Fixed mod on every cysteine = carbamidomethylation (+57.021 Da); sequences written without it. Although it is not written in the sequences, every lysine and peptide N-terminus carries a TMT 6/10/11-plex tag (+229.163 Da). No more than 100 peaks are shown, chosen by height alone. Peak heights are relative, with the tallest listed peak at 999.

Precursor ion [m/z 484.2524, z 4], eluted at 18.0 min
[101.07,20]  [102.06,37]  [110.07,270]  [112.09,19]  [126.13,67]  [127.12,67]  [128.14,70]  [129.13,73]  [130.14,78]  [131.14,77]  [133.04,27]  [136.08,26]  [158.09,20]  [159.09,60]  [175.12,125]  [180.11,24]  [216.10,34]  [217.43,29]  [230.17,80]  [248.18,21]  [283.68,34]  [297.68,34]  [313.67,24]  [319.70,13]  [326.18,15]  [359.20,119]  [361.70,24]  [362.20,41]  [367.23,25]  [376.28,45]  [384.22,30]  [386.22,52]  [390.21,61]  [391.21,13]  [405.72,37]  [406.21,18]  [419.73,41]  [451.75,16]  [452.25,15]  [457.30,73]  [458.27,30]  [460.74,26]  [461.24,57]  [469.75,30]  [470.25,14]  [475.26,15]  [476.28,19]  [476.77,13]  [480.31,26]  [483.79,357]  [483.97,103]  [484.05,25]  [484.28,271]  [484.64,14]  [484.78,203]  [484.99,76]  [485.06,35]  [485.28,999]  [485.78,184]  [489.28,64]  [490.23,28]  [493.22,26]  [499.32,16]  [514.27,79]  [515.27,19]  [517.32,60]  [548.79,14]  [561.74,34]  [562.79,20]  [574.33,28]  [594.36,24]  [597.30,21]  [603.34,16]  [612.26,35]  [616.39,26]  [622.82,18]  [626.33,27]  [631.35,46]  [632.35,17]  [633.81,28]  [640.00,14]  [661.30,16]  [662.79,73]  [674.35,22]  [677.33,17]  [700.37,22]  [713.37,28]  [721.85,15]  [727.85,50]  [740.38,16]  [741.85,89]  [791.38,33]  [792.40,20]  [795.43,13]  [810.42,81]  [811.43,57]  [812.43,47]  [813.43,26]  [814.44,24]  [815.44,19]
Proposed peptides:
* INHESQWPSHVSQR	secure
Mods: only the fixed ones
Elemental formula: C81[13C]4H129N26[15N]O25
Precursor error: +2.5 ppm
Observed mass: 1932.980 Da
Order not fixed by the main ion series: I1-N2, S12-Q13
Peak identities:
mz,ion
101.07,immonium Q
102.06,immonium E
110.07,immonium H
112.09,immonium R-NH3
126.13,reporter
127.12,reporter
128.14,reporter
129.13,reporter
130.14,reporter
131.14,reporter
158.09,y1-NH3
159.09,immonium W
175.12,y1
230.17,whole tag
297.68,b3^2+
313.67,y5^2+
362.20,b4^2+
390.21,y3
391.21,y3 isotope
405.72,b5^2+
457.30,b2
460.74,b6-H2O^2+
461.24,b6-NH3^2+
469.75,b6^2+
470.25,b6^2+ isotope
489.28,y4
490.23,y8-NH3^2+
562.79,b7^2+
594.36,b3
597.30,y10-H2O^2+
626.33,y5
713.37,y6
792.40,y7-H2O
810.42,b5
811.43,b5 isotope
812.43,b5 2nd isotope
813.43,b5 3rd isotope
Probably mixed in: ACLGCM[Oxidation]GAGPGR, charge 3, m/z 484.56; its peaks: y4 386.22, y6 514.27, b3 574.33, b4 631.35, b5 791.38

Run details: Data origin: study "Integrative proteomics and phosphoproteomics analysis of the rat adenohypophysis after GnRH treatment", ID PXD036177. In terms of species, the sample is from Rattus norvegicus. Recorded for this sample: material: adenohypophysis; multiplexed conditions: negative control and GnRH (gonadorelin) treated. Digestion was done with trypsin. Mass spectrometer: Q Exactive HF. Fragmentation method: HCD.